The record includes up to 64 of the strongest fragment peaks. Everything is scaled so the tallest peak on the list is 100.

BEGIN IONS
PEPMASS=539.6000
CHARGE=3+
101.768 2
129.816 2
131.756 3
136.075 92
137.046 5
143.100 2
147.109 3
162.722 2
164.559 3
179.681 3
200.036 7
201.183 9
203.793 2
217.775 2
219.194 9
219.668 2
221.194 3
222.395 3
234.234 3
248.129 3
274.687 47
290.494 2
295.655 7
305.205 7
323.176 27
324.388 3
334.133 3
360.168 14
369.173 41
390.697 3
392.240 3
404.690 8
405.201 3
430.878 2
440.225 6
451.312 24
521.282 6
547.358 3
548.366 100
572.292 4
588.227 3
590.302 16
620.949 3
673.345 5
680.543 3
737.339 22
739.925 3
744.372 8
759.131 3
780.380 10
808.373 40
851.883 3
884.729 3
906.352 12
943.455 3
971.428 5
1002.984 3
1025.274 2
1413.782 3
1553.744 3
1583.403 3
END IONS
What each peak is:
- 136.075: immonium Y
- 274.687: y2^2+
- 305.205: whole tag
- 392.240: b1
- 451.312: y1
- 521.282: b2
- 548.366: y2
- 590.302: b3-H3PO4
- 737.339: b4-H3PO4
- 808.373: b5-H3PO4
- 906.352: b5
- 971.428: b6-H3PO4
Match: (+304.21)-SES(+79.97)M(+15.99)AYPK(+304.21)
Est. probability: 0.99
Alternative assignments: none
Mods: an iTRAQ 8-plex tag on the N-terminus, phosphorylation on S3, oxidation on M4 and an iTRAQ 8-plex tag on K8
Bonds covered: 5 of 7
Order taken from the database: S3-A5

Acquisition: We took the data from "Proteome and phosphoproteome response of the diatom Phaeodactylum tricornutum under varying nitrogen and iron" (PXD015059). The sample was sourced from Phaeodactylum tricornutum. The sample: material: cells; fraction: fraction 2. The experiment used LTQ Orbitrap Velos as its mass spectrometer.